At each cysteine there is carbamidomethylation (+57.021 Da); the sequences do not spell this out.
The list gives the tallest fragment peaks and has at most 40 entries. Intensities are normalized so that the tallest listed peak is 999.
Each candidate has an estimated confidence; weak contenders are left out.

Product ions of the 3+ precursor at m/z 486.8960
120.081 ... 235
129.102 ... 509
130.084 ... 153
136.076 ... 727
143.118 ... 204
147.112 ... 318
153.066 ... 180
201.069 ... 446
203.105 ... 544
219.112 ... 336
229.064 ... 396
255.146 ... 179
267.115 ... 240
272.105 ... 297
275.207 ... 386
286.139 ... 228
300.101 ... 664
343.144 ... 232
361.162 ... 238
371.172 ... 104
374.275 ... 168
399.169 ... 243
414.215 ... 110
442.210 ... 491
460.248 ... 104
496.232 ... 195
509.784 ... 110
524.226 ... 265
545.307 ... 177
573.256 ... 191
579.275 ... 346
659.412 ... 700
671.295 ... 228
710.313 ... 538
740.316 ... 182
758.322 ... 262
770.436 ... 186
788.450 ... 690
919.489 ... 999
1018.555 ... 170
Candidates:
* AS(ph)MAVMEGDLVKK [0.99]
Calculated mass: 1457.6659 Da
Mass error: +0.2 ppm
Matched intensity: 47%
Cleavages seen: 8 of 12
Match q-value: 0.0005
Source protein: Rho GTPase-activating protein 17 (ARHGAP17, Q68EM7)
Position in protein: 483-495
Organism: Homo sapiens
Precursor neutral mass: 1457.666 Da
Peptide ends: one end was not made by the enzyme
Order taken from the database: A1-M3, G8-L10
Identified fragments:
120.081 ... 235 [?]
129.102 ... 509 [y1-H2O+]
130.084 ... 153 [y1-NH3+]
136.076 ... 727 [?]
143.118 ... 204 [?]
147.112 ... 318 [y1+]
153.066 ... 180 [?]
201.069 ... 446 [?]
203.105 ... 544 [?]
219.112 ... 336 [?]
229.064 ... 396 [?]
255.146 ... 179 [?]
267.115 ... 240 [?]
272.105 ... 297 [b3-H3PO4+]
275.207 ... 386 [y2+]
286.139 ... 228 [int(GDL)]
300.101 ... 664 [?]
343.144 ... 232 [b4-H3PO4+]
361.162 ... 238 [?]
371.172 ... 104 [?]
374.275 ... 168 [y3+]
399.169 ... 243 [?]
414.215 ... 110 [?]
442.210 ... 491 [b5-H3PO4+]
460.248 ... 104 [y8++]
496.232 ... 195 [?]
509.784 ... 110 [y9++]
524.226 ... 265 [?]
545.307 ... 177 [y10++]
573.256 ... 191 [b6-H3PO4+]
579.275 ... 346 [?]
659.412 ... 700 [y6+]
671.295 ... 228 [?]
710.313 ... 538 [?]
740.316 ... 182 [?]
758.322 ... 262 [?]
770.436 ... 186 [y7-H2O+]
788.450 ... 690 [y7+]
919.489 ... 999 [y8+]
1018.555 ... 170 [y9+]

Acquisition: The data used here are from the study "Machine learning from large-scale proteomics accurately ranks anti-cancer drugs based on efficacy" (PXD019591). Organism(s): Homo sapiens. The digestion used trypsin. The spectra were recorded on Q Exactive Plus.